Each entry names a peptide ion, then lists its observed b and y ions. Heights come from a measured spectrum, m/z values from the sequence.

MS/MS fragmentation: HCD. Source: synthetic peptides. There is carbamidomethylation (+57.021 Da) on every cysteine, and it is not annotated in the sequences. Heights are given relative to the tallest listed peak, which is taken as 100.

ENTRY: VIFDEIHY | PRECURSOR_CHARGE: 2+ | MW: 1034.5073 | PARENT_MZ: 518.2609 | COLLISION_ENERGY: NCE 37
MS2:
productMz = 213.160 h = 18 annotation = b2 / productMz = 319.140 h = 100 annotation = y2 / productMz = 432.224 h = 10 annotation = y3 / productMz = 561.267 h = 6 annotation = y4 / productMz = 676.294 h = 11 annotation = y5
productMz = 823.362 h = 28 annotation = y6 / productMz = 936.446 h = 4 annotation = y7

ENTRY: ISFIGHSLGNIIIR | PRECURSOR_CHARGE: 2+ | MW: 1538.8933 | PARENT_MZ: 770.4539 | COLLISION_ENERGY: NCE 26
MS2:
productMz = 175.119 h = 20 annotation = y1 / productMz = 288.203 h = 10 annotation = y2 / productMz = 348.192 h = 20 annotation = b3 / productMz = 511.809 h = 40 annotation = y9(2+) / productMz = 540.320 h = 40 annotation = y10(2+)
productMz = 596.862 h = 30 annotation = y11(2+) / productMz = 655.356 h = 20 annotation = b6 / productMz = 670.396 h = 50 annotation = y12(2+) / productMz = 685.436 h = 40 annotation = y6 / productMz = 713.912 h = 40 annotation = y13(2+)
productMz = 742.388 h = 20 annotation = b7 / productMz = 798.520 h = 40 annotation = y7 / productMz = 885.552 h = 80 annotation = y8 / productMz = 1022.611 h = 40 annotation = y9 / productMz = 1079.632 h = 100 annotation = y10
productMz = 1192.716 h = 10 annotation = y11

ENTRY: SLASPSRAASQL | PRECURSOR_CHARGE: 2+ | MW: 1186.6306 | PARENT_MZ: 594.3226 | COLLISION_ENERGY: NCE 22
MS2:
productMz = 132.102 h = 3 annotation = y1 / productMz = 201.123 h = 52 annotation = b2 / productMz = 260.160 h = 10 annotation = y2 / productMz = 272.160 h = 37 annotation = b3 / productMz = 347.193 h = 17 annotation = y3
productMz = 359.193 h = 45 annotation = b4 / productMz = 415.230 h = 20 annotation = y8(2+) / productMz = 418.230 h = 2 annotation = y4 / productMz = 421.230 h = 2 annotation = b9(2+) / productMz = 456.245 h = 1 annotation = b5
productMz = 458.746 h = 17 annotation = y9(2+) / productMz = 464.746 h = 3 annotation = b10(2+) / productMz = 489.267 h = 3 annotation = y5 / productMz = 494.265 h = 34 annotation = y10(2+) / productMz = 528.775 h = 36 annotation = b11(2+)
productMz = 550.807 h = 2 annotation = y11(2+) / productMz = 645.368 h = 2 annotation = y6 / productMz = 699.378 h = 5 annotation = b7 / productMz = 732.400 h = 4 annotation = y7 / productMz = 770.416 h = 5 annotation = b8
productMz = 829.453 h = 100 annotation = y8 / productMz = 841.453 h = 29 annotation = b9 / productMz = 916.485 h = 47 annotation = y9 / productMz = 928.485 h = 19 annotation = b10 / productMz = 987.522 h = 54 annotation = y10
productMz = 1056.543 h = 7 annotation = b11

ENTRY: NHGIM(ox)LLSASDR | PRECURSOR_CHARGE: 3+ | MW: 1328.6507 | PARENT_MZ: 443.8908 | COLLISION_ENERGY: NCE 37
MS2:
productMz = 175.119 h = 50 annotation = y1 / productMz = 252.109 h = 30 annotation = b2 / productMz = 285.129 h = 8 annotation = b5(2+) / productMz = 290.146 h = 4 annotation = y2 / productMz = 309.131 h = 29 annotation = b3
productMz = 377.178 h = 17 annotation = y3 / productMz = 422.215 h = 61 annotation = b4 / productMz = 448.215 h = 19 annotation = y4 / productMz = 535.247 h = 100 annotation = y5 / productMz = 569.250 h = 46 annotation = b5
productMz = 648.331 h = 11 annotation = y6 / productMz = 682.334 h = 14 annotation = b6 / productMz = 761.415 h = 3 annotation = y7

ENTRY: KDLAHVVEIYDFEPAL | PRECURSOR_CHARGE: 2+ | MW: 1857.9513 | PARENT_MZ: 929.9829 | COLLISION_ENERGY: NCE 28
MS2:
productMz = 203.139 h = 8 annotation = y2 / productMz = 244.129 h = 1 annotation = b2 / productMz = 300.192 h = 100 annotation = y3 / productMz = 428.250 h = 2 annotation = b4 / productMz = 429.234 h = 4 annotation = y4
productMz = 503.290 h = 2 annotation = b9(2+) / productMz = 565.309 h = 4 annotation = b5 / productMz = 584.822 h = 2 annotation = b10(2+) / productMz = 642.335 h = 13 annotation = b11(2+) / productMz = 664.378 h = 10 annotation = b6
productMz = 715.869 h = 9 annotation = b12(2+) / productMz = 716.361 h = 4 annotation = y12(2+) / productMz = 763.446 h = 10 annotation = b7 / productMz = 780.391 h = 13 annotation = b13(2+) / productMz = 828.917 h = 6 annotation = b14(2+)
productMz = 854.393 h = 2 annotation = y7 / productMz = 864.436 h = 8 annotation = b15(2+) / productMz = 892.489 h = 8 annotation = b8 / productMz = 1005.573 h = 13 annotation = b9 / productMz = 1168.636 h = 6 annotation = b10
productMz = 1283.663 h = 5 annotation = b11 / productMz = 1430.731 h = 5 annotation = b12 / productMz = 1431.715 h = 3 annotation = y12 / productMz = 1559.774 h = 16 annotation = b13

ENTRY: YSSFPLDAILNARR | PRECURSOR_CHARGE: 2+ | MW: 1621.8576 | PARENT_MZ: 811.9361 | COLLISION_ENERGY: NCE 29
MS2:
productMz = 175.119 h = 29 annotation = y1 / productMz = 407.256 h = 100 annotation = y7(2+) / productMz = 569.838 h = 71 annotation = y10(2+) / productMz = 643.372 h = 29 annotation = y11(2+) / productMz = 686.888 h = 14 annotation = y12(2+)
productMz = 810.367 h = 29 annotation = b7 / productMz = 813.505 h = 86 annotation = y7 / productMz = 1138.669 h = 29 annotation = y10

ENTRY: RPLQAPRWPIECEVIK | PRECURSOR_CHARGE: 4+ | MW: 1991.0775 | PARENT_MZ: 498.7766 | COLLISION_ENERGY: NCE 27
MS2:
productMz = 147.113 h = 23 annotation = y1 / productMz = 248.156 h = 51 annotation = b4(2+) / productMz = 254.161 h = 30 annotation = b2 / productMz = 260.197 h = 17 annotation = y2 / productMz = 283.674 h = 41 annotation = b5(2+)
productMz = 324.673 h = 8 annotation = y5(2+) / productMz = 359.265 h = 8 annotation = y3 / productMz = 367.245 h = 22 annotation = b3 / productMz = 368.214 h = 2 annotation = b9(3+) / productMz = 389.194 h = 5 annotation = y6(2+)
productMz = 410.251 h = 8 annotation = b7(2+) / productMz = 476.255 h = 5 annotation = y11(3+) / productMz = 488.308 h = 11 annotation = y4 / productMz = 494.263 h = 3 annotation = y8(2+) / productMz = 495.304 h = 46 annotation = b4
productMz = 503.291 h = 54 annotation = b8(2+) / productMz = 542.620 h = 2 annotation = y13(3+) / productMz = 545.280 h = 3 annotation = b13(3+) / productMz = 551.817 h = 7 annotation = b9(2+) / productMz = 566.341 h = 16 annotation = b5
productMz = 608.359 h = 90 annotation = b10(2+) / productMz = 648.339 h = 48 annotation = y5 / productMz = 672.880 h = 28 annotation = b11(2+) / productMz = 713.879 h = 52 annotation = y11(2+) / productMz = 749.398 h = 20 annotation = y12(2+)
productMz = 752.896 h = 3 annotation = b12(2+) / productMz = 777.381 h = 100 annotation = y6 / productMz = 813.427 h = 4 annotation = y13(2+) / productMz = 817.417 h = 9 annotation = b13(2+) / productMz = 866.951 h = 3 annotation = b14(2+)
productMz = 890.465 h = 4 annotation = y7

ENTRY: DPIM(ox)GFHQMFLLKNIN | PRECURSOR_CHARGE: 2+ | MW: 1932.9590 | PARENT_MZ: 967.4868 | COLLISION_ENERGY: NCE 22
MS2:
productMz = 326.171 h = 4 annotation = b3 / productMz = 360.188 h = 4 annotation = y3 / productMz = 473.206 h = 5 annotation = b4 / productMz = 488.283 h = 17 annotation = y4 / productMz = 601.367 h = 8 annotation = y5
productMz = 667.307 h = 4 annotation = b11(2+) / productMz = 677.296 h = 4 annotation = b6 / productMz = 714.451 h = 4 annotation = y6 / productMz = 723.849 h = 7 annotation = b12(2+) / productMz = 787.897 h = 11 annotation = b13(2+)
productMz = 804.905 h = 5 annotation = y13(2+) / productMz = 814.355 h = 3 annotation = b7 / productMz = 844.918 h = 29 annotation = b14(2+) / productMz = 861.447 h = 9 annotation = y14(2+) / productMz = 901.460 h = 100 annotation = b15(2+)
productMz = 909.973 h = 92 annotation = y15(2+) / productMz = 942.414 h = 3 annotation = b8 / productMz = 992.560 h = 2 annotation = y8 / productMz = 1120.618 h = 4 annotation = y9 / productMz = 1220.523 h = 4 annotation = b10
productMz = 1257.677 h = 3 annotation = y10 / productMz = 1333.607 h = 3 annotation = b11 / productMz = 1446.691 h = 10 annotation = b12

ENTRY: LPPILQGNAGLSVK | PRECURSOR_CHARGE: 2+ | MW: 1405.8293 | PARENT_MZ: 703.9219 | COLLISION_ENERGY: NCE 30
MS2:
productMz = 147.113 h = 6 annotation = y1 / productMz = 211.144 h = 26 annotation = b2 / productMz = 246.181 h = 3 annotation = y2 / productMz = 308.197 h = 10 annotation = b3 / productMz = 333.213 h = 4 annotation = y3
productMz = 421.281 h = 8 annotation = b4 / productMz = 503.319 h = 2 annotation = y5 / productMz = 534.365 h = 4 annotation = b5 / productMz = 574.356 h = 2 annotation = y6 / productMz = 598.854 h = 13 annotation = y12(2+)
productMz = 647.380 h = 100 annotation = y13(2+) / productMz = 662.424 h = 2 annotation = b6 / productMz = 688.399 h = 2 annotation = y7 / productMz = 745.420 h = 12 annotation = y8 / productMz = 873.479 h = 9 annotation = y9
productMz = 961.547 h = 1 annotation = b10 / productMz = 986.563 h = 12 annotation = y10 / productMz = 1099.647 h = 3 annotation = y11 / productMz = 1196.700 h = 39 annotation = y12

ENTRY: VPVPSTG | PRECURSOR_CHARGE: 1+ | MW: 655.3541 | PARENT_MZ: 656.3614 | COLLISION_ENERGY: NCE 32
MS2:
productMz = 177.087 h = 8 annotation = y2 / productMz = 197.128 h = 32 annotation = b2 / productMz = 264.119 h = 8 annotation = y3 / productMz = 296.197 h = 10 annotation = b3 / productMz = 361.172 h = 100 annotation = y4
productMz = 393.250 h = 3 annotation = b4 / productMz = 460.240 h = 6 annotation = y5 / productMz = 480.282 h = 1 annotation = b5 / productMz = 557.293 h = 5 annotation = y6

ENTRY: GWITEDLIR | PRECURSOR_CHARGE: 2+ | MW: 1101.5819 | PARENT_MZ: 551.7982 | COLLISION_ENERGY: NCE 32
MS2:
productMz = 175.119 h = 8 annotation = y1 / productMz = 244.108 h = 88 annotation = b2 / productMz = 288.203 h = 3 annotation = y2 / productMz = 357.192 h = 4 annotation = b3 / productMz = 401.287 h = 11 annotation = y3
productMz = 458.240 h = 2 annotation = b4 / productMz = 516.314 h = 13 annotation = y4 / productMz = 645.357 h = 21 annotation = y5 / productMz = 746.404 h = 100 annotation = y6 / productMz = 859.488 h = 70 annotation = y7

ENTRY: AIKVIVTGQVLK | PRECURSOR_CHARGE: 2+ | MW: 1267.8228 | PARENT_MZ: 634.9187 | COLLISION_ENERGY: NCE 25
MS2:
productMz = 147.113 h = 6 annotation = y1 / productMz = 185.128 h = 6 annotation = b2 / productMz = 260.197 h = 6 annotation = y2 / productMz = 313.223 h = 17 annotation = b3 / productMz = 359.265 h = 3 annotation = y3
productMz = 412.292 h = 58 annotation = b4 / productMz = 455.790 h = 2 annotation = b9(2+) / productMz = 487.324 h = 2 annotation = y4 / productMz = 505.324 h = 2 annotation = b10(2+) / productMz = 525.376 h = 20 annotation = b5
productMz = 542.858 h = 100 annotation = y10(2+) / productMz = 544.345 h = 17 annotation = y5 / productMz = 599.400 h = 5 annotation = y11(2+) / productMz = 624.444 h = 12 annotation = b6 / productMz = 645.393 h = 27 annotation = y6
productMz = 725.492 h = 6 annotation = b7 / productMz = 744.461 h = 42 annotation = y7 / productMz = 857.545 h = 76 annotation = y8 / productMz = 910.572 h = 3 annotation = b9 / productMz = 956.614 h = 54 annotation = y9
productMz = 1009.640 h = 4 annotation = b10 / productMz = 1084.709 h = 10 annotation = y10 / productMz = 1122.724 h = 4 annotation = b11

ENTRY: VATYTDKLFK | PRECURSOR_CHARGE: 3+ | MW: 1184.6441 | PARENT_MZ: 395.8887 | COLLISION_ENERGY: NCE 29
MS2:
productMz = 147.113 h = 40 annotation = y1 / productMz = 171.113 h = 25 annotation = b2 / productMz = 272.160 h = 2 annotation = b3 / productMz = 294.181 h = 18 annotation = y2 / productMz = 376.221 h = 7 annotation = y6(2+)
productMz = 407.265 h = 13 annotation = y3 / productMz = 457.753 h = 43 annotation = y7(2+) / productMz = 508.277 h = 38 annotation = y8(2+) / productMz = 543.795 h = 34 annotation = y9(2+) / productMz = 650.387 h = 27 annotation = y5
productMz = 751.435 h = 100 annotation = y6 / productMz = 914.498 h = 55 annotation = y7 / productMz = 1015.546 h = 5 annotation = y8